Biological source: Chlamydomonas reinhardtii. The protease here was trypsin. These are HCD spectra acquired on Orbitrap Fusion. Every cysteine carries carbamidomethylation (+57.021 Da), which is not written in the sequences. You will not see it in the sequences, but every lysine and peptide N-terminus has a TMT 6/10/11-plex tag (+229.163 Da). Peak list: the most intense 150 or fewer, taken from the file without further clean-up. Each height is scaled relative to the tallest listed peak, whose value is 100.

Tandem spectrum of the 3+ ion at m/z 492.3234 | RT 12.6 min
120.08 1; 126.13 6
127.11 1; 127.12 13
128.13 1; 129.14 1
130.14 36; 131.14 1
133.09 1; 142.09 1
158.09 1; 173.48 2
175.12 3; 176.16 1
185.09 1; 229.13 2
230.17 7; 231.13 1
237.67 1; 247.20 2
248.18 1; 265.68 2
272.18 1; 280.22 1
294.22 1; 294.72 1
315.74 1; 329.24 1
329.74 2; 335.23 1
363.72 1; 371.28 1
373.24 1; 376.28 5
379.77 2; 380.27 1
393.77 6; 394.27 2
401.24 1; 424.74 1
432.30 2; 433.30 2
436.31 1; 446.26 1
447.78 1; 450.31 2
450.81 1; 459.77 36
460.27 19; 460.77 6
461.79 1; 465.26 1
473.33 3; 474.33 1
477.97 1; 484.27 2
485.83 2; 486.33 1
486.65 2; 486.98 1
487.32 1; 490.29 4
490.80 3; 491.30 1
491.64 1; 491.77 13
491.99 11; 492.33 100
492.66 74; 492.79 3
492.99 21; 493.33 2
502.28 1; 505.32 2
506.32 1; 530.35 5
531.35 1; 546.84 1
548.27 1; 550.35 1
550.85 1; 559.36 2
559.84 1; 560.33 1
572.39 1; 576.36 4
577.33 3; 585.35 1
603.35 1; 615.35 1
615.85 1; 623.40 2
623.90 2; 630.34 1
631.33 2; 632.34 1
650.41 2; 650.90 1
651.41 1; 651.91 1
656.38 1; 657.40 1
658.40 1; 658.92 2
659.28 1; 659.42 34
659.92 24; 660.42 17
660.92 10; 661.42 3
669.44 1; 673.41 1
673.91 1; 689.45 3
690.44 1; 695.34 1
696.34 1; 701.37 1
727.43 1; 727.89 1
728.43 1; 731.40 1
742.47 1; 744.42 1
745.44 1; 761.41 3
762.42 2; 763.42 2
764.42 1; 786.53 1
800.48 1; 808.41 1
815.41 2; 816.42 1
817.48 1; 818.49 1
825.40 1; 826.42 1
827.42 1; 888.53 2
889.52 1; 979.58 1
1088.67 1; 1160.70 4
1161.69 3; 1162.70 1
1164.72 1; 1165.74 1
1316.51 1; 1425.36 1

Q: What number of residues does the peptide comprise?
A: Number of residues: 7.

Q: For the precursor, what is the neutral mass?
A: Using (m/z − 1.00728) × 3, the mass is 1473.948 Da.

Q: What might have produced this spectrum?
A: KAQLAEK
Est. probability: 98%
Alternatives: nothing close

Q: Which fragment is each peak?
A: 126.13 = reporter; 127.12 = reporter; 128.13 = reporter; 129.14 = reporter; 130.14 = reporter; 131.14 = reporter; 230.17 = cleaved tag; 294.22 = b1 2+; 329.74 = b2 2+; 376.28 = y1; 393.77 = b3 2+; 394.27 = b3 2+ 13C; 450.31 = b4 2+; 450.81 = b4 2+ 13C; 485.83 = b5 2+; 486.65 = parent-NH3 3+; 486.98 = parent-NH3 3+ 13C; 487.32 = parent-NH3 3+ 13C2; 492.33 = parent 3+; 492.66 = parent 3+ 13C; 492.99 = parent 3+ 13C2; 493.33 = parent 3+ 13C3; 505.32 = y2; 506.32 = y2 13C; 550.35 = b6 2+; 550.85 = b6 2+ 13C; 576.36 = y3; 689.45 = y4; 786.53 = b3; 800.48 = y5-NH3; 888.53 = y6

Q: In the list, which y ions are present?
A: y1, y2, y3, y4 and y6.

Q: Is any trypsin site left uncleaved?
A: Yes: after K1 (1 in all).

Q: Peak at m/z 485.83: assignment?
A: The peak at m/z 485.83 comes from b5 2+, that is, the first 5 residues (KAQLA), charge 2+.